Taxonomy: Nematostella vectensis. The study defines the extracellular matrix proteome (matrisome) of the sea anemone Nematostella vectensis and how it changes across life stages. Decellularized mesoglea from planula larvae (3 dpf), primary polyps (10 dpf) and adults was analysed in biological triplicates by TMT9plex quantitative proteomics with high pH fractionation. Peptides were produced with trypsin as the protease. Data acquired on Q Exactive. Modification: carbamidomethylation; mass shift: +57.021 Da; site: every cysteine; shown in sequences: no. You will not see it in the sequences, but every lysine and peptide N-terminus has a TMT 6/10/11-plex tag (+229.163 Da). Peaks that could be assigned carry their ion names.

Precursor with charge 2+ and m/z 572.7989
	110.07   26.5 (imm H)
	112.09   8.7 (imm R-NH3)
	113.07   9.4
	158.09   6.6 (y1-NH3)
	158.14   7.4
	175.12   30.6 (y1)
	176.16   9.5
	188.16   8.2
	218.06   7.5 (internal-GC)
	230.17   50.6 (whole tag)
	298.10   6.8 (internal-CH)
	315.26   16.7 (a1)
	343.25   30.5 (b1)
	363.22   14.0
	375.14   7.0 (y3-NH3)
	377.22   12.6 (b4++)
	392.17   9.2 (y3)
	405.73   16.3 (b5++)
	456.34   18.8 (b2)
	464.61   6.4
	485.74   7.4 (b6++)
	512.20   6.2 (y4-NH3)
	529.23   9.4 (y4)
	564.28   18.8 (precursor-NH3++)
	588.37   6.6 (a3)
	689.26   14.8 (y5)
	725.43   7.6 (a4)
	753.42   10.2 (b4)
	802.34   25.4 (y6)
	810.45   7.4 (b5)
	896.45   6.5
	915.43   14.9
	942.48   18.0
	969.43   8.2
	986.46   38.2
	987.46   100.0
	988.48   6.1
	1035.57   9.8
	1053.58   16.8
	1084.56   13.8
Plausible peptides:
#1 LICHGCR: 99%
Monoisotopic mass: 1143.5844 Da | Error: -1.0 ppm | Cleavages seen: 6 of 6 | Neutral mass: 1143.583 Da | Residues the ladder does not order: none